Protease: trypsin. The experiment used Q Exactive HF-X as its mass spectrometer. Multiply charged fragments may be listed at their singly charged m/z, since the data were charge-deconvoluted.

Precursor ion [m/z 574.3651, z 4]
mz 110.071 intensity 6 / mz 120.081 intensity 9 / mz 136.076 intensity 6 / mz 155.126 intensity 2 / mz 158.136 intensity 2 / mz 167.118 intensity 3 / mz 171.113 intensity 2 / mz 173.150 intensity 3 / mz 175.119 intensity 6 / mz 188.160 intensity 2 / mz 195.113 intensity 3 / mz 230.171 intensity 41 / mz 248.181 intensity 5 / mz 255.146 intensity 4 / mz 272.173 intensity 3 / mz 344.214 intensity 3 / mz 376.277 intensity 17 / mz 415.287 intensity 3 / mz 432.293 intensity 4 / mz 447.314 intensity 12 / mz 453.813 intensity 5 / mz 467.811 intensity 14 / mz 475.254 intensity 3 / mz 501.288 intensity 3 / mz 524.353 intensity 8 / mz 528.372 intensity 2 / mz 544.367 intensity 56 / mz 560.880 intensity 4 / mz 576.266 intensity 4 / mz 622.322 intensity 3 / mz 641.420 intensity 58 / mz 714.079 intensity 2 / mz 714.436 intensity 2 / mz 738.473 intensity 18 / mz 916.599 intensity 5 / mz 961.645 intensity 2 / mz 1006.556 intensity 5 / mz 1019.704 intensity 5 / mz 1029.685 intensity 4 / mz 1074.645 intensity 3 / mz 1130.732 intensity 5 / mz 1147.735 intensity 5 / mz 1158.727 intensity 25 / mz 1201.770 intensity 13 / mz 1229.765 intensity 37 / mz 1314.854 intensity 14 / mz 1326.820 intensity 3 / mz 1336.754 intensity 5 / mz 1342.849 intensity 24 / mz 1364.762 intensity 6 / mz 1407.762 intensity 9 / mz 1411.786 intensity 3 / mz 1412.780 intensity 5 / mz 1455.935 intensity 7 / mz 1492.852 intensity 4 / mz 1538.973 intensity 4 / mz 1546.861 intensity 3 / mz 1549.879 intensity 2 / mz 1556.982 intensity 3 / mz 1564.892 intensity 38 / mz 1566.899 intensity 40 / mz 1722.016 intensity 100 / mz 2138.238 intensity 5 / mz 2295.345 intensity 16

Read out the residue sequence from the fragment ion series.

Neutral mass 2293.431 Da (precursor m/z 574.3651, 4+).

y series | from C-terminus | start H2O + H+ (19.018):
y1 376.277: +357.259 = K(+229.16)
y2 447.314: +71.037 = A
y3 544.367: +97.053 = P
y4 641.420: +97.053 = P
y5 738.473: +97.053 = P
Mass difference, last y ion to MH+: 1555.97 = a gap, not read here

Series: b; read from: N-terminus; start: a proton (1.007):
b? 916.599: +915.592 = a gap, not read here
b? 1029.685: +113.086 = L/I
b? 1158.727: +129.042 = E
b? 1229.765: +71.038 = A
b? 1342.849: +113.084 = L/I
b? 1455.935: +113.086 = L/I
b? 1556.982: +101.047 = T

These steps get as far as <915.592>LEALLTPPPAK[+229.1629], leaving the gaps open. Read L as L or I.

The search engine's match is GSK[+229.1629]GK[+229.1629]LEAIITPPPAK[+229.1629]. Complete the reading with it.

The gap of 915.592 is GSK[+229.1629]GK[+229.1629], calculated 915.591.
Peptide mass: 2293.434 Da (calculated).

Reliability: near certain
Fragment ions:
230.171: tag ion
376.277: y1
447.314: y2
528.372: internal GK[+229.1629]L
544.367: y3
641.420: y4
738.473: y5
916.599: b5
1029.685: b6
1130.732: a7
1158.727: b7
1201.770: a8
1229.765: b8
1314.854: a9
1342.849: b9
1455.935: b10
1538.973: b11-H2O
1556.982: b11